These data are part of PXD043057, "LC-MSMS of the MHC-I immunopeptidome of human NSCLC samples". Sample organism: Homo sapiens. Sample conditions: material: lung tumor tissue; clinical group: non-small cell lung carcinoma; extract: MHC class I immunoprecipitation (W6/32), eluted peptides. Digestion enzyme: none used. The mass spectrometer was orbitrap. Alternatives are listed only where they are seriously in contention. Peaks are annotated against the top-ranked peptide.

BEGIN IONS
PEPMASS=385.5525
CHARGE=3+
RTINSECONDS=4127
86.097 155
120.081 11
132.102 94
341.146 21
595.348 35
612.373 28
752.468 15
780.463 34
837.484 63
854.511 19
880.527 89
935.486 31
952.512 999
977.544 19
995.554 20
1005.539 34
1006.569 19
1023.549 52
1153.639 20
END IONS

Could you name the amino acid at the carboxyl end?
L/I, leucine or isoleucine.

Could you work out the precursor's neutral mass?
By the relation M = (m/z − 1.00728) × 3, M is 1153.636 Da.

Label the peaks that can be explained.
b8 (952.512), L/I immonium (86.097), y1 (132.102), b7 (837.484), b9 (1023.549), b4-17 (595.348), b9-18 (1005.539), b6 (780.463), b8-17 (935.486), b4 (612.373), internal-PAGD (341.146), a9 (995.554), a6 (752.468)

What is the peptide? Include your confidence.
RRWLPAGDAL (0.99)

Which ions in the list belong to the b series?
b4, b6, b7, b8 and b9.